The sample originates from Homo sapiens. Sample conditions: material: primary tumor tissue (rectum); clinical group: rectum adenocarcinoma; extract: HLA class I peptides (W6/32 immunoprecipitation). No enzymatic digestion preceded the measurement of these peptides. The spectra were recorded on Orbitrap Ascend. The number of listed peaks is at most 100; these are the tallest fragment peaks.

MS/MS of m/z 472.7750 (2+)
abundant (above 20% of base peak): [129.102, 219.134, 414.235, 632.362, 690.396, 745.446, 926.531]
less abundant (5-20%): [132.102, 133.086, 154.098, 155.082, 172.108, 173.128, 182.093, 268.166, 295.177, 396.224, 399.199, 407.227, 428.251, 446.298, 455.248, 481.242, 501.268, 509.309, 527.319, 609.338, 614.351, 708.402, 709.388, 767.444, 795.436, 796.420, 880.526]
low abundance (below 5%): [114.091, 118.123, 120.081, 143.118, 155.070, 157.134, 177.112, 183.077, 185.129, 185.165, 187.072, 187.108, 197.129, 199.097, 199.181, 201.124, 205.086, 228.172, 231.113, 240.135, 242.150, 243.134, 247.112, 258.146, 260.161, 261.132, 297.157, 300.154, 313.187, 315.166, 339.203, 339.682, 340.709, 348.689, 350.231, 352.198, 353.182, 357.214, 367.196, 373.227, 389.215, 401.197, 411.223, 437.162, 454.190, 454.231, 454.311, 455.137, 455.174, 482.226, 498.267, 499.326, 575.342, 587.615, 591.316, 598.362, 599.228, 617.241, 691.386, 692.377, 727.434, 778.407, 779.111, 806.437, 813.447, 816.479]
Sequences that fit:
  AIQTLSAQL (highly likely)
Chemical formula: C41H73N11O14
Matched intensity: 24%
Bonds covered: 7 of 8
Stretches of unproven order: A1-I2
Matched peaks:
| m/z | ion |
|---|---|
| 114.091 | y1-H2O |
| 132.102 | y1 |
| 157.134 | a2 |
| 185.129 | b2 |
| 242.150 | y2-H2O |
| 243.134 | y2-NH3 |
| 260.161 | y2 |
| 295.177 | b3-H2O |
| 313.187 | b3 |
| 396.224 | b4-H2O |
| 414.235 | b4 |
| 499.326 | a5 |
| 509.309 | b5-H2O |
| 527.319 | b5 |
| 614.351 | b6 |
| 632.362 | y6 |
| 795.436 | b8-H2O |
| 796.420 | b8-NH3 |
| 813.447 | b8 |
Probably mixed in: QAIGEKVSL, charge 2, m/z 472.78; its peaks: y2 219.134, y4 446.298, y5 575.342, y7 745.446, y8 816.479